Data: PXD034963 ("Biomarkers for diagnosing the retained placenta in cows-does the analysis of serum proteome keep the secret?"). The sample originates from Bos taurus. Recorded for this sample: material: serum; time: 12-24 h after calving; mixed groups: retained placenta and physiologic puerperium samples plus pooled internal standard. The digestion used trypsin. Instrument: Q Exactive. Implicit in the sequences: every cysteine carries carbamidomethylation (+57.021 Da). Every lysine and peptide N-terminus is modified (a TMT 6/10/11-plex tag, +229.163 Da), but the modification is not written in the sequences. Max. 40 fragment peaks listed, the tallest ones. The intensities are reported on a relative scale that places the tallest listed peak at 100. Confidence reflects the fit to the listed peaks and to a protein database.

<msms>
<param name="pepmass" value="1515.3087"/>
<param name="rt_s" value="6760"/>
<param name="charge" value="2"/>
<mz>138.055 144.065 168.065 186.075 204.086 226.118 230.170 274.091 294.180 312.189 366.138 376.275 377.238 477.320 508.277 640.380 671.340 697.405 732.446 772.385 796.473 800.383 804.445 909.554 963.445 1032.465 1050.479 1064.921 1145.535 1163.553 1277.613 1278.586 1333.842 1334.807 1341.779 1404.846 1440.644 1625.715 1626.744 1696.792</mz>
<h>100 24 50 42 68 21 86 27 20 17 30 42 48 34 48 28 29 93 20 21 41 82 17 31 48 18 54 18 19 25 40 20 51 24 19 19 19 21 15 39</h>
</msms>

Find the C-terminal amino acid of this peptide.
K (lysine).

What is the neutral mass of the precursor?
3028.603 Da; that is (m/z − 1.00728) times 2.

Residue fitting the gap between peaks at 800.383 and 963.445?
The gap is 163.062, which matches tyrosine (Y), residue mass 163.063.

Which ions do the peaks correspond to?
376.275: y1 +K
477.320: y2 +T
640.380: y3 +Y
697.405: y4 +G
796.473: y5 +V
909.554: y6 +L
1333.842: y10
1404.846: y11 +A
377.238: b1 +F
508.277: b2 +M
671.340: b3 +Y
800.383: b4 +E
963.445: b5 +Y
1050.479: b6 +S
1163.553: b7 +I
1277.613: b8 +N
1440.644: b9 +Y
1696.792: b12 +GQA
1032.465: b6-H2O
1145.535: b7-H2O
772.385: a4
294.180: internal-PLT-H2O
312.189: internal-PLT
230.170: whole tag

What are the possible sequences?
FMYEYSINYGQAPLTLLVGYTK
ID confidence: almost certain

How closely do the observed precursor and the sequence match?
Calculated m/z: 1515.3086; error: +0.1 ppm.